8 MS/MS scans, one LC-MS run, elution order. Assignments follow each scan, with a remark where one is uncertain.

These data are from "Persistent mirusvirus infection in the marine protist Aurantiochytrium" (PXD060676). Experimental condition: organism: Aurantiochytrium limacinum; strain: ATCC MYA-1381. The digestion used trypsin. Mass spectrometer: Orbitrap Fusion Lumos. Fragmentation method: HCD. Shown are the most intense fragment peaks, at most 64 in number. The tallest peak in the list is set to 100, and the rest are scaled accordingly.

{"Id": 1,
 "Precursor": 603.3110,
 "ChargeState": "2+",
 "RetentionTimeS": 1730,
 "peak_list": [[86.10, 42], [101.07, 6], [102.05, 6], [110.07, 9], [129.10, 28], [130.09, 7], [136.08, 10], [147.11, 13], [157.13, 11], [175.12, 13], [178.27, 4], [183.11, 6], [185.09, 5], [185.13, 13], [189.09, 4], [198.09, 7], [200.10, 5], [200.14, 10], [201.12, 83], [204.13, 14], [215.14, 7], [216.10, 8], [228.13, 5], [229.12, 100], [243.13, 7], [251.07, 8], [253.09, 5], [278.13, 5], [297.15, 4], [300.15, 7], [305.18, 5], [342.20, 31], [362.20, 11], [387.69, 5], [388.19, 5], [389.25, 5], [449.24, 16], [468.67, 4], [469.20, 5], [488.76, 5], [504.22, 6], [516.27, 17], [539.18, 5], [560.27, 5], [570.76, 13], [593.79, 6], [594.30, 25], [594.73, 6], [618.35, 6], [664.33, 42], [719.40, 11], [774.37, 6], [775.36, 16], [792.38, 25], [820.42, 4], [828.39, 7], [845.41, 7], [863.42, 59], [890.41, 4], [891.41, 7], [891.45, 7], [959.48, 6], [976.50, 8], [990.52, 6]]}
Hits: {"DLIAQSQSGTGK at M+1": 0.99}
Modifications: none | Cleavages seen: 9 of 11 | Observed mass: 1204.607 Da (M+1 peak)
What each peak is: b2 229.12; a2 201.12; y9 863.42; immonium L/I 86.10; y7 664.33; b3 342.20; y1-H2O 129.10; precursor-NH3^2+ 594.30; y8 792.38; y8-NH3 775.36; y5 449.24; y2 204.13; y1 147.11; internal-IA 185.13; internal-IA-CO 157.13; y4 362.20; y10 976.50; internal-QS 216.10; y1-NH3 130.09; y9-H2O 845.41; internal-QS-H2O 198.09; y8-H2O 774.37; immonium Q 101.07; y10-NH3 959.48; y8-H2O^2+ isotope 388.19; y6-NH3 560.27; y8-H2O^2+ 387.69; y3 305.18; y10^2+ 488.76; internal-AQ 200.10

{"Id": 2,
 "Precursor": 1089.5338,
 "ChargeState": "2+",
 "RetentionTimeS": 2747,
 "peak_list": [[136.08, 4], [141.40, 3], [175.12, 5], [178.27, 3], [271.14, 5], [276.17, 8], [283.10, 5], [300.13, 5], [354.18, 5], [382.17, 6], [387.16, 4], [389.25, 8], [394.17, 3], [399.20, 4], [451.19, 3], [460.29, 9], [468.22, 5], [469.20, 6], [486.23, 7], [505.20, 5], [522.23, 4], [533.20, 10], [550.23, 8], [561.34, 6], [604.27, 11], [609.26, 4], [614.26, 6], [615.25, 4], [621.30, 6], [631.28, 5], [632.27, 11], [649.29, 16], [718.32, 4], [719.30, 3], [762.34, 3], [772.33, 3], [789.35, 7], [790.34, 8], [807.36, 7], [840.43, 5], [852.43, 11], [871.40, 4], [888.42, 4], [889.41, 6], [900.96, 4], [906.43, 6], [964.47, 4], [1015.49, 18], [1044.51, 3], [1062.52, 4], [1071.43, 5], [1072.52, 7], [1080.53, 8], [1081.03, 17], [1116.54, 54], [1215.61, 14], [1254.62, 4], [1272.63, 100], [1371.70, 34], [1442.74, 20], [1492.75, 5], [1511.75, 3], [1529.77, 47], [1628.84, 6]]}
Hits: {"YSQGNVSAVGVTYD(-h2o)GHTALTR": 0.85}
Modifications: dehydration on D14 | Cleavages seen: 14 of 20 | Observed mass: 2177.053 Da
What each peak is: y12 1272.63; y10 1116.54; y15 1529.77; y13 1371.70; y14 1442.74; y9 1015.49; precursor-H2O^2+ isotope 1081.03; b6 649.29; y11 1215.61; y8 852.43; b6-NH3 632.27; b5-NH3 533.20; y4 460.29; y3 389.25; precursor-H2O^2+ 1080.53; b5 550.23; y2 276.17; b8-NH3 790.34; b8 807.36; b8-H2O 789.35; b9-NH3 889.41; b9 906.43; y5 561.34; a6 621.30; y16 1628.84; y1 175.12; internal-GNV 271.14; internal-QGN 300.13; b6-H2O 631.28; b9-H2O 888.42; internal-SQGN 387.16; y12-H2O 1254.62; immonium Y 136.08; b7-H2O 718.32; b11 1062.52; internal-QGNV 399.20; a5 522.23; y15-H2O 1511.75; b11-H2O 1044.51; b7-NH3 719.30

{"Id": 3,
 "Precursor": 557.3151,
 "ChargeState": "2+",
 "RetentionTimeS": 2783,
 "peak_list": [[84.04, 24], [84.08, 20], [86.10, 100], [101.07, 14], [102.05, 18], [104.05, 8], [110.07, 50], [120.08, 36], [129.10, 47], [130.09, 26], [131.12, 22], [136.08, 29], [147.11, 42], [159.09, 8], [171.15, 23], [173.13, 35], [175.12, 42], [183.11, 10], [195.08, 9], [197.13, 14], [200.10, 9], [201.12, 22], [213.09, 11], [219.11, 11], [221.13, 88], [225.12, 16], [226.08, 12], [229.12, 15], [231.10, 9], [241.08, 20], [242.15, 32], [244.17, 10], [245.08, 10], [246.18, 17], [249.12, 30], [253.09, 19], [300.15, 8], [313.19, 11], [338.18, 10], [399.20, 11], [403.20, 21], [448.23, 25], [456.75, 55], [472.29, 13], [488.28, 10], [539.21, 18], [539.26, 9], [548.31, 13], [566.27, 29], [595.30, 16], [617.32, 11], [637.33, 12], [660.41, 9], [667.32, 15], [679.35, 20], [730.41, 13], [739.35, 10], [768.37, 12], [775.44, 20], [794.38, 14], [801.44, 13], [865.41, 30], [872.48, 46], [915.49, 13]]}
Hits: {"SLHDALMVVK at M+1": 0.99}
Modifications: none | Cleavages seen: 7 of 9 | Observed mass: 1112.616 Da (M+1 peak)
What each peak is: immonium L/I 86.10; y8^2+ 456.75; immonium H 110.07; y1-H2O 129.10; y1 147.11; a2 173.13; y1-NH3 130.09; b2 201.12; immonium K-NH3 84.08; y7 775.44; y2 246.18; b7 768.37; b6 637.33; b2-H2O 183.11; b3 338.18; y6 660.41; immonium M 104.05; internal-DAL 300.15

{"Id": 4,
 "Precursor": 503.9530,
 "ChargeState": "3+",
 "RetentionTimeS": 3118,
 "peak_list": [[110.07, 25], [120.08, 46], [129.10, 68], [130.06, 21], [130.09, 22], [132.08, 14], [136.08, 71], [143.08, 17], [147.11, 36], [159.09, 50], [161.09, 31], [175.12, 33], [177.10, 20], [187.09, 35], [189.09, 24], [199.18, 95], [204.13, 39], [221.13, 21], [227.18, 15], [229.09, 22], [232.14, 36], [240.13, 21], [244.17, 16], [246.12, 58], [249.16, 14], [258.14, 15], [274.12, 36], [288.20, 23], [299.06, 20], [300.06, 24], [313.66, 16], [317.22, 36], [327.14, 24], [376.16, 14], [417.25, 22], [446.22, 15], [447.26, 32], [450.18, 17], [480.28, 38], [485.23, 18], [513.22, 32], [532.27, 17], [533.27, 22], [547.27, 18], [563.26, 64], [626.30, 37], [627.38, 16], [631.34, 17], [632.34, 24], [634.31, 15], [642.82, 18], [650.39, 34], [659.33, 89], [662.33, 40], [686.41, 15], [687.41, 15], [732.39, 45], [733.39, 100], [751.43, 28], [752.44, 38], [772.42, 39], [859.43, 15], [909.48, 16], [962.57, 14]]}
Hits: {"TSEKTPLTGLYLGK at M+2": 0.99}
Modifications: none | Cleavages seen: 9 of 13 | Observed mass: 1508.837 Da (M+2 peak)
What each peak is: immonium Y 136.08; y1-H2O 129.10; y2 204.13; y7 isotope 752.44; y4 480.28; y1 147.11; y3 317.22; y6 650.39; internal-GLYL 447.26; a2 161.09; y7 751.43; b2 189.09; y1-NH3 130.09; b5 547.27; b6-H2O^2+ 313.66; b4 446.22

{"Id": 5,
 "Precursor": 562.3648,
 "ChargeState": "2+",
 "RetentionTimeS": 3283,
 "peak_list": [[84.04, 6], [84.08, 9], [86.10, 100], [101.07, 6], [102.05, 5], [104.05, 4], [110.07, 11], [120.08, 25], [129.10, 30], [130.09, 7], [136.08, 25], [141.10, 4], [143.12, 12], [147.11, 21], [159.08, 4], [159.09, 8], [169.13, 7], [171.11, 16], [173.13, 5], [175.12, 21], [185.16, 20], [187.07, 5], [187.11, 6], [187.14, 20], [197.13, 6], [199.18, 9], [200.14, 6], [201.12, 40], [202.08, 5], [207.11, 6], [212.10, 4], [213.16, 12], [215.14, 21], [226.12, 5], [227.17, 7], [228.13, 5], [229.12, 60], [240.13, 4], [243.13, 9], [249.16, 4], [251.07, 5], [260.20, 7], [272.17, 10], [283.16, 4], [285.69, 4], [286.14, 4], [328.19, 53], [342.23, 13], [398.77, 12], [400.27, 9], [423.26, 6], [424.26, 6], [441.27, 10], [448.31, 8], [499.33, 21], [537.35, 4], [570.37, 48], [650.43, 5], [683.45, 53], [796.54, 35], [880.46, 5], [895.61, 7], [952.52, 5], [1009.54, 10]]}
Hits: {"DLVILAVKPR": 0.99}
Modifications: none | Cleavages seen: 8 of 9 | Observed mass: 1122.715 Da
What each peak is: immonium L/I 86.10; b2 229.12; y6 683.45; b3 328.19; y5 570.37; a2 201.12; y7 796.54; y1 175.12; y4 499.33; internal-LV-CO 185.16; internal-AV 171.11; y6^2+ 342.23; internal-LV 213.16; internal-AV-CO 143.12; y7^2+ 398.77; b4 441.27; y2 272.17; y3 400.27; internal-IL-CO 199.18; immonium K-NH3 84.08; y8^2+ 448.31; y8 895.61; internal-IL 227.17; b4-H2O 423.26; y5^2+ 285.69

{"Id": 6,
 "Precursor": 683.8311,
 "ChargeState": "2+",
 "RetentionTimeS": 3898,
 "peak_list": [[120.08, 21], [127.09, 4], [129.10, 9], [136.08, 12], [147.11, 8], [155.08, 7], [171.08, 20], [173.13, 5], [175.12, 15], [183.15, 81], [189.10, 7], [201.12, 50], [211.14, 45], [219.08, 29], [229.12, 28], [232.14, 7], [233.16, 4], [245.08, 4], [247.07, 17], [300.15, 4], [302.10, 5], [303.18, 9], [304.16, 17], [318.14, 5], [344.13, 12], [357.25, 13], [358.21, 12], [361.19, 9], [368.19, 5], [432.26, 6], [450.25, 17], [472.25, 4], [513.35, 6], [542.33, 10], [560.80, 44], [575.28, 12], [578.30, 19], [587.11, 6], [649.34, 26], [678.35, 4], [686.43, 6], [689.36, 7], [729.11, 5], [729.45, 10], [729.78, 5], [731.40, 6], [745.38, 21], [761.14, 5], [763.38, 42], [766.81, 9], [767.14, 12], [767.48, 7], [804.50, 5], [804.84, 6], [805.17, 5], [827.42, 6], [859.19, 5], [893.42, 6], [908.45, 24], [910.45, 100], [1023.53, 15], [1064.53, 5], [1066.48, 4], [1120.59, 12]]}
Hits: {"DLADDFM(ox)GGAPIK at M+1": 0.60}
Observed mass: 1365.648 Da (M+1 peak)
What each peak is: a2 201.12; b2 229.12; immonium F 120.08; y3 357.25; y6 542.33; y1-H2O 129.10; y1 147.11; y7 689.36; y10 1066.48; b3 300.15

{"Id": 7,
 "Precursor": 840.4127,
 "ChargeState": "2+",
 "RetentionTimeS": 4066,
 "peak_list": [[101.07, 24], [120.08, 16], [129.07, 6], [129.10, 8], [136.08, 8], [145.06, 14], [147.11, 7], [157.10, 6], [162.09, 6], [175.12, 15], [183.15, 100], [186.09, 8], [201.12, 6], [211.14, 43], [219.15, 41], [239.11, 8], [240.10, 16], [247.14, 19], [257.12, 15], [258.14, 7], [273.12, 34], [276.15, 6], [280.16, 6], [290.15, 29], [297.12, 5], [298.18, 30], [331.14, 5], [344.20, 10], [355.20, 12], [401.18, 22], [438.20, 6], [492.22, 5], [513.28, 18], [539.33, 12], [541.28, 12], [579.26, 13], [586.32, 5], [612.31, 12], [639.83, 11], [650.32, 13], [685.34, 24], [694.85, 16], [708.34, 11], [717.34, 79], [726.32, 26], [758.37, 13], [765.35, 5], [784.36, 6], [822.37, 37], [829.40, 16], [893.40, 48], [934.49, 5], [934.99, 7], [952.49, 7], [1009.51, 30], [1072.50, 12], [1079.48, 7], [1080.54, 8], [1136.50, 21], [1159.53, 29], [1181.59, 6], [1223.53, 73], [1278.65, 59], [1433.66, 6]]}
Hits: not identified
Observed mass: 1678.811 Da

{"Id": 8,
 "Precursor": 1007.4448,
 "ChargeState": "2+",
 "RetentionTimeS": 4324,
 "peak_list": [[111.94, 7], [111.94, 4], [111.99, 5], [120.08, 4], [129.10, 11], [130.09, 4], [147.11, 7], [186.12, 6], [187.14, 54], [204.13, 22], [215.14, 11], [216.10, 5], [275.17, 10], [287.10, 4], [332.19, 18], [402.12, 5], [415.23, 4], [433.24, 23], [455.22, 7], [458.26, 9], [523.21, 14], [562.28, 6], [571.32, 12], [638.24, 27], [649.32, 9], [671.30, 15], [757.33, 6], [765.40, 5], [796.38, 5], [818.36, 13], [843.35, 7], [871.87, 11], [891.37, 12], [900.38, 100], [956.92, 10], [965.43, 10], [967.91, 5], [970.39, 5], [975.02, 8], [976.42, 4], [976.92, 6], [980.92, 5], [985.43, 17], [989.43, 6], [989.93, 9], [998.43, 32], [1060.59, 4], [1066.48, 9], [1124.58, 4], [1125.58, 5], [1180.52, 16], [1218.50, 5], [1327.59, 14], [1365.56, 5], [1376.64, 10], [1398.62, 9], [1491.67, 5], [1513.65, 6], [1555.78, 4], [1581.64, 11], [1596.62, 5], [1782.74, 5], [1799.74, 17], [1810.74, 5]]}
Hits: unknown
Observed mass: 2012.875 Da